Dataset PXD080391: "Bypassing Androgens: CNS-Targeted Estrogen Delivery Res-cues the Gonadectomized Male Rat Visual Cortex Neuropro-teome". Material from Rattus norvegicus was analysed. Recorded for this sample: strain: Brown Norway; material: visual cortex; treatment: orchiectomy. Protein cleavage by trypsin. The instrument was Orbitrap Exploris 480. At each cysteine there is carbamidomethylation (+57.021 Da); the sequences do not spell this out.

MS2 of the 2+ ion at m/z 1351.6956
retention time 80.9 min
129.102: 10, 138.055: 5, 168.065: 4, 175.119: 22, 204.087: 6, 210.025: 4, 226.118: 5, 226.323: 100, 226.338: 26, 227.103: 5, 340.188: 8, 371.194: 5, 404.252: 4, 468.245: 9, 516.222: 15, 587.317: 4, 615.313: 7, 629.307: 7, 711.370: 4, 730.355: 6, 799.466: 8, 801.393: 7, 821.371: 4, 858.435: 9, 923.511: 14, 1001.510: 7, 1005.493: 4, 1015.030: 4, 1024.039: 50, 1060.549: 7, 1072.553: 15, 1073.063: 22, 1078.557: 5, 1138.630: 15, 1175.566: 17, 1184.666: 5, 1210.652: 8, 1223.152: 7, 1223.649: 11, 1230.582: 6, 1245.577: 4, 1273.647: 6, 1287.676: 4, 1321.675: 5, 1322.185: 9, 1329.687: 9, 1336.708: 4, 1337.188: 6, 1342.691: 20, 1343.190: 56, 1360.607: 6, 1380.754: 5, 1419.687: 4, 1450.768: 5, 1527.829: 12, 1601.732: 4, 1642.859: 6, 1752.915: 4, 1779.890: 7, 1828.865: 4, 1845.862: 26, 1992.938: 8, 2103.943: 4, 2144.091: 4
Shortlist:
- GAEIVADTFRDFAVSTVPVSGASHLR [90%]
Mods: none | Precursor mass error: -2.1 ppm | Matched intensity: 42% | Cleavages seen: 10 of 25 | Taxon: Rattus norvegicus | Neutral mass: 2701.377 Da | Stretches of unproven order: G1-A2, V5-D7, T8-R10, A13-V14, S15-V17, P18-L25
Explained peaks: y1 at 175.119 | b4 at 371.194 | y9 at 923.511 | y19-18^2 at 1015.030 | y19^2 at 1024.039 | b10 at 1060.549 | y20-18^2 at 1072.553 | y20-18^2 iso1 at 1073.063 | b11 at 1175.566 | y12 at 1210.652 | y23^2 at 1223.152 | y23^2 iso1 at 1223.649 | y24^2 at 1287.676 | parent-18^2 at 1342.691 | parent-17^2 at 1343.190 | y14 at 1380.754 | y15 at 1527.829 | y16 at 1642.859 | b17 at 1779.890 | y20-18 at 2144.091